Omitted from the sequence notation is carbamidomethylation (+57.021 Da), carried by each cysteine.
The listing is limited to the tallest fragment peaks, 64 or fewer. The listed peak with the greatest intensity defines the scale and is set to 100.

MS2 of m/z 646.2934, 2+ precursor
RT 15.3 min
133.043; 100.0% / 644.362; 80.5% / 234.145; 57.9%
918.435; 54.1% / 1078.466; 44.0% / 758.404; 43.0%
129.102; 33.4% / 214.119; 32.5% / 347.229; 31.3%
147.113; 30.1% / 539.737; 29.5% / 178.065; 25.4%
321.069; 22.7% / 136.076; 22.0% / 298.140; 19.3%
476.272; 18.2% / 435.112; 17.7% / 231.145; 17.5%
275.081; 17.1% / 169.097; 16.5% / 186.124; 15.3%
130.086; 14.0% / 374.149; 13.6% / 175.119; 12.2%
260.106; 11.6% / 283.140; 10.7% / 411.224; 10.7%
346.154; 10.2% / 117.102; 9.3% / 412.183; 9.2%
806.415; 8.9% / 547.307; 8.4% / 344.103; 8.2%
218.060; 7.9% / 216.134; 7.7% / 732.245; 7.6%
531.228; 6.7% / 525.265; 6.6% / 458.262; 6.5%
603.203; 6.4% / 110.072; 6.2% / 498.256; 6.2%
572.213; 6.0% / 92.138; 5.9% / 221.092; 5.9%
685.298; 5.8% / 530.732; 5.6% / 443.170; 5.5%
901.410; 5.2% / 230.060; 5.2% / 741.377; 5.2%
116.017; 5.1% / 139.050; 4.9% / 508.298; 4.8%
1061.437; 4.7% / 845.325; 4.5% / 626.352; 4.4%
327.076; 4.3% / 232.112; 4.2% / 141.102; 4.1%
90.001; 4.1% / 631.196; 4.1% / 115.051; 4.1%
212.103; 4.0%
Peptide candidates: no reliable match

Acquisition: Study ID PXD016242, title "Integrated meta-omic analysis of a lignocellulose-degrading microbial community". Experimental condition: organism: SEM1b microbial consortium (Ruminiclostridium thermocellum, Coprothermobacter proteolyticus, Methanothermobacter thermautotrophicus and others); material: cells from culture; medium: spruce cellulose medium; time: 38 h. The proteins had been digested by trypsin. The spectra come from Q Exactive, and fragmentation was by HCD.